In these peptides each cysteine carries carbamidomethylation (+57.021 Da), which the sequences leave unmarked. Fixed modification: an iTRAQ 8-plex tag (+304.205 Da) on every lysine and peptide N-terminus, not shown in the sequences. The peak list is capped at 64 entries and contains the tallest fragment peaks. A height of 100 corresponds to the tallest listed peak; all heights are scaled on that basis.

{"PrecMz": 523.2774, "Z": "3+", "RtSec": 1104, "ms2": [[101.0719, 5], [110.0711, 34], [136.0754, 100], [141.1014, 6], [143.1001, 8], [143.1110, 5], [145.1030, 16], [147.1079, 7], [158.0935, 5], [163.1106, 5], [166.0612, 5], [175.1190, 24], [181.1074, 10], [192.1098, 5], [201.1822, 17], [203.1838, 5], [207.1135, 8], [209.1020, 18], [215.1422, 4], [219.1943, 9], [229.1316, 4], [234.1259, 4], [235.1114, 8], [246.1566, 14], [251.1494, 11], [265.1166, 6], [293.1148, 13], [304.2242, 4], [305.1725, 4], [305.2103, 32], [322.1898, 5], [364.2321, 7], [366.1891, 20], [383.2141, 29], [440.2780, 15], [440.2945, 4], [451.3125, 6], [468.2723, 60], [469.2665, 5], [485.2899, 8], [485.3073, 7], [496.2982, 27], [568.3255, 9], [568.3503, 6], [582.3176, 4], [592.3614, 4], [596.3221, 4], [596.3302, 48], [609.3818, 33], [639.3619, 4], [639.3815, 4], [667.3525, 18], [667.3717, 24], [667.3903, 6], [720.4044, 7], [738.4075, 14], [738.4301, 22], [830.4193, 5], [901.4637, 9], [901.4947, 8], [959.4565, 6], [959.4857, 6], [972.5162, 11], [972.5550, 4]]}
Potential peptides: {"YQAYELIHAR": "99%"}
PTMs: only the fixed ones
Chemical formula: C65[13C]7H110N19[15N]O19
Calculated mass: 1566.8461 Da
Error: -22.8 ppm
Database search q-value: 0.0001
Neutral mass: 1566.810 Da
Fragment matches: imm(Q) 101.0719 | imm(H) 110.0711 | imm(Y) 136.0754 | y_1-NH3 158.0935 | y_1 175.1190 | internal HA-CO 181.1074 | y_3++ 192.1098 | internal HA 209.1020 | y_2-NH3 229.1316 | y_2 246.1566 | internal IH 251.1494 | internal YE-CO 265.1166 | internal YE 293.1148 | cleaved tag 305.2103 | internal LIH 364.2321 | y_3-NH3 366.1891 | y_3 383.2141 | a_1 440.2780 | b_1 468.2723 | y_4 496.2982 | a_2 568.3503 | y_5-NH3 592.3614 | b_2 596.3302 | y_5 609.3818 | a_3 639.3815 | b_3 667.3717 | y_6-H2O 720.4044 | y_6 738.4301 | b_4 830.4193 | y_7 901.4947 | b_5 959.4857 | y_8 972.5162

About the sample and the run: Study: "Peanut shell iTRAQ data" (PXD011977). Sample from Arachis hypogaea. Sample conditions: run type: fraction series; material: shell; extract: high-pH reversed-phase peptide fraction; itraq channels: mixed treatment conditions. Peptides were generated by digestion with trypsin. Acquired on TripleTOF 5600.